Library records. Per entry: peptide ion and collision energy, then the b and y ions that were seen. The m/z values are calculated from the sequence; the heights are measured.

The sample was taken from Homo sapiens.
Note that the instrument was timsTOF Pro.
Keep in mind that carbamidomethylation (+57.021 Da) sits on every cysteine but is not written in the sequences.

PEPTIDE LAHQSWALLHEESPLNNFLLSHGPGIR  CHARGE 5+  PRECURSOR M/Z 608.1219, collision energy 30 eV
1020.562;60 b9
949.558;208 y9
907.478;154 b8
836.474;255 y8
800.399;335 b14^2
751.873;87 b13^2
723.390;127 y7
708.357;322 b12^2
662.860;999 y12^2
643.836;590 b11^2
636.358;208 y6
548.817;389 y10^2
537.278;228 b5
499.299;342 y5
475.283;349 y9^2
442.277;134 y4
397.701;168 b7^2
362.198;309 y7^2
318.682;302 y6^2

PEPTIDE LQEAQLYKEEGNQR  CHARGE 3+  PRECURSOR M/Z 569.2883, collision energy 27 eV
1136.569;240 y9
1023.485;392 y8
860.422;392 y7
732.857;480 y12^2
732.327;464 y6
668.336;559 y11^2
632.818;224 y10^2
603.284;464 y5
568.788;344 y9^2
512.246;743 y8^2
430.715;999 y7^2
242.150;160 b2

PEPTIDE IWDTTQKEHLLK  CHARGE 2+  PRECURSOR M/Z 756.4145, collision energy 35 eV
1398.738;215 y11
1365.716;245 b11
1252.632;362 b10
1212.658;607 y10
1139.548;744 b9
1097.631;333 y9
1002.489;235 b8
996.584;999 y8
895.536;88 y7
873.446;98 b7
767.477;98 y6
745.352;88 b6
639.382;176 y5
516.245;519 b4
510.340;176 y4
415.198;783 b3
373.281;186 y3
300.171;813 b2
260.197;676 y2

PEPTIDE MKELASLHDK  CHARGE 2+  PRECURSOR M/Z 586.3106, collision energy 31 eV
1040.573;762 y9
912.479;847 y8
783.436;339 y7
670.352;965 y6
599.315;576 y5
573.307;999 b5
389.185;914 b3

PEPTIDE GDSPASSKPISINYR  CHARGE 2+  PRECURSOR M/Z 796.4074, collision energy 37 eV
1417.696;41 b14
1235.674;136 y11
1164.637;217 y10
990.573;398 y8
428.178;380 b5
357.140;999 b4

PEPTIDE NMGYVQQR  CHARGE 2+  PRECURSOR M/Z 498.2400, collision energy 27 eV
881.430;270 y7
750.389;999 y6
693.368;335 y5
530.305;476 y4
431.236;259 y3
303.178;288 y2

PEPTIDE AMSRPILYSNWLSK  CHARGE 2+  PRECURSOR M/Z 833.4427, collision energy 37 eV
1519.773;278 b13
1463.801;114 y12
1432.741;557 b12
1319.656;506 b11
1220.667;544 y10
1133.577;721 b10
1019.534;999 b9
1010.531;430 y8
932.502;291 b8
897.446;809 y7
769.439;114 b7
734.383;619 y6
656.355;569 b6
647.351;417 y5
543.271;278 b5
533.308;809 y4
446.218;645 b4
347.229;708 y3
234.145;531 y2

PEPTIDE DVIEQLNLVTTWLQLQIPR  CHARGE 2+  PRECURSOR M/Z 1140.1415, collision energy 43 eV
1694.995;225 y14
1653.885;300 b14
1581.911;75 y13
1525.826;195 b13
1467.868;143 y12
1412.742;68 b12
1354.784;353 y11
1255.716;248 y10
1226.663;233 b11
1154.668;353 y9
1125.615;68 b10
1053.620;330 y8
1024.567;428 b9
925.499;323 b8
867.541;616 y7
812.415;323 b7
754.457;593 y6
698.372;526 b6
626.398;413 y5
585.288;323 b5
513.314;571 y4
457.229;83 b4
385.256;210 y3
272.172;999 y2

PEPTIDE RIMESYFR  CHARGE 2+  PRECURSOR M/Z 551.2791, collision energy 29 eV
945.450;508 y7
832.366;806 y6
780.371;999 b6
617.308;350 b5
572.283;736 y4
530.276;894 b4
485.251;386 y3

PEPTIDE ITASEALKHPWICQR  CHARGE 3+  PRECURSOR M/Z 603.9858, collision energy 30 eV
1524.774;120 y12
1308.699;200 y10
1237.662;90 y9
1124.578;180 y8
996.483;400 y7
951.526;579 b9
859.424;370 y6
848.933;999 y14^2
798.409;739 y13^2
762.891;350 y12^2
762.372;120 y5
719.375;599 y11^2
654.853;490 y10^2
619.335;819 y9^2
576.292;210 y4
573.288;430 b6
498.745;549 y7^2
463.208;410 y3
430.216;460 y6^2
373.208;100 b4